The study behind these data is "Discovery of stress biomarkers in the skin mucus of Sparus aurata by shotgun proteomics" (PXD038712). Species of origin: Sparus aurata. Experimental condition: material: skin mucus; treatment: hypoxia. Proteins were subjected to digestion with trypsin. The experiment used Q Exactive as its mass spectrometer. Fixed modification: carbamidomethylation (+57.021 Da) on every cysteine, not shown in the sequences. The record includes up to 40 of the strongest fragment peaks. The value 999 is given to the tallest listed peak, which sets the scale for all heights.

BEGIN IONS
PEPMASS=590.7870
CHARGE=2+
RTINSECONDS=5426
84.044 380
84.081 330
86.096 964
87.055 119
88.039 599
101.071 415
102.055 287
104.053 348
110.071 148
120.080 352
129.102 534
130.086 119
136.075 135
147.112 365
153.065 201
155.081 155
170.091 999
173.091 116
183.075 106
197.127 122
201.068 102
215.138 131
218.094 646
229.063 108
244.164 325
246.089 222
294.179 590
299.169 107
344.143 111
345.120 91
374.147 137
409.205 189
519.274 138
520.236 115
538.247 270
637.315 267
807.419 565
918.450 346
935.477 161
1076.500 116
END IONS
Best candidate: NMQGLVEDFK, confident
Elemental formula: C51H81N13O17S
Calculated monoisotopic mass: 1179.5594 Da
Precursor error: +0.0 ppm
Bonds covered: 7 of 9
Residues whose order the peaks leave open: N1-M2, G4-L5
Annotation: imm(E-H2O) at 84.044 | imm(K-NH3) at 84.081 | imm(L/I) at 86.096 | a1+ at 87.055 | imm(D) at 88.039 | imm(Q) at 101.071 | imm(E) at 102.055 | imm(M) at 104.053 | imm(F) at 120.080 | y1-H2O+ at 129.102 | y1-NH3+ at 130.086 | y1+ at 147.112 | a2+ at 218.094 | b2-NH3+ at 229.063 | b2+ at 246.089 | y2+ at 294.179 | int(QGL) at 299.169 | int(VED) at 344.143 | b3+ at 374.147 | y3+ at 409.205 | y4-H2O+ at 520.236 | y4+ at 538.247 | y5+ at 637.315 | y7+ at 807.419 | y8-NH3+ at 918.450 | y8+ at 935.477